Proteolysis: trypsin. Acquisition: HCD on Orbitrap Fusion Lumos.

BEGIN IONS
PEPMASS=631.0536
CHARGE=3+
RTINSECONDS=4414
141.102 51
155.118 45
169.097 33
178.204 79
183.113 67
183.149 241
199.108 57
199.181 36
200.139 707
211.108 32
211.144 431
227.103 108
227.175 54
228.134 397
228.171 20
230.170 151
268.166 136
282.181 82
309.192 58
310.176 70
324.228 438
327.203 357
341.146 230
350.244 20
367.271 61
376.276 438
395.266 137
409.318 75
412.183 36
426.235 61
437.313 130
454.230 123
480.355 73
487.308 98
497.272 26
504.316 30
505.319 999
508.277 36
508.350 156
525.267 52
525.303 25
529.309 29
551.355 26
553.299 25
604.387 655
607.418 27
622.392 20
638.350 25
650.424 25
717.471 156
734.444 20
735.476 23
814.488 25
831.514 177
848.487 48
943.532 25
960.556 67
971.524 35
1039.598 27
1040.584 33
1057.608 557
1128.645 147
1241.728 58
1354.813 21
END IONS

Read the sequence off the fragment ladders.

A precursor at m/z 631.0536 with charge 3+ means a neutral mass of 1890.139 Da.

y ions: C-terminus first, starting mass water plus a proton (19.018):
y1 376.276: +357.258 = K(+229.16)
y2 505.319: +129.043 = E
y3 604.387: +99.068 = V
y4 717.471: +113.084 = L/I
y5 831.514: +114.043 = N
y6 960.556: +129.042 = E
y7 1057.608: +97.052 = P
y8 1128.645: +71.037 = A
y9 1241.728: +113.083 = L/I
y10 1354.813: +113.085 = L/I
The whole peptide (MH+) lies 536.33 above the last y ion, matching a gap, left open

b ions, from the N-terminus, starting at a proton (1.007):
b2 228.134: +227.127 = possibly A + R, or L/I + N, or Q + V (order not shown)
b3 327.203: +99.069 = V
b? 650.424: +323.221 = a gap, left open

From b 327.203, y 1354.813 and the neutral mass: 210.14 = possibly L/I + P (order not shown)

Result: (227.127 Da)V(210.14 Da)LLAPENLVEK[+229.1629], incomplete where a mass is shown. L is written for L/I.

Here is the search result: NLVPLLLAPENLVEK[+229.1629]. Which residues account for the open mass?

- NL: calculated 227.127, observed 227.127
- PL: calculated 210.137, observed 210.14
The peptide's calculated mass is 1890.139 Da.

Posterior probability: 0.99
Labelled peaks: 141.10 is AP-CO internal, 169.10 is AP internal, 183.15 is PL-CO internal, 199.11 is PE-CO internal, 199.18 is LL-CO internal, 200.14 is a2, 211.11 is b2-NH3, 211.14 is PL internal, 227.10 is PE internal, 227.18 is LL internal, 228.13 is b2, 230.17 is cleaved tag, 282.18 is LAP internal, 309.19 is b3-H2O, 310.18 is b3-NH3, 324.23 is PLL internal, 327.20 is b3, 341.15 is PEN internal, 376.28 is y1, 395.27 is LLAP internal, 412.18 is APEN internal, 437.31 is PLLL internal, 454.23 is PENL internal, 487.31 is y2-H2O, 505.32 is y2, 508.35 is PLLLA internal, 529.31 is y7 2+, 553.30 is PENLV internal, 604.39 is y3, 650.42 is b6, 717.47 is y4, 814.49 is y5-NH3, 831.51 is y5, 943.53 is y6-NH3, 960.56 is y6, 1039.60 is y7-H2O, 1040.58 is y7-NH3, 1057.61 is y7, 1128.65 is y8, 1241.73 is y9, 1354.81 is y10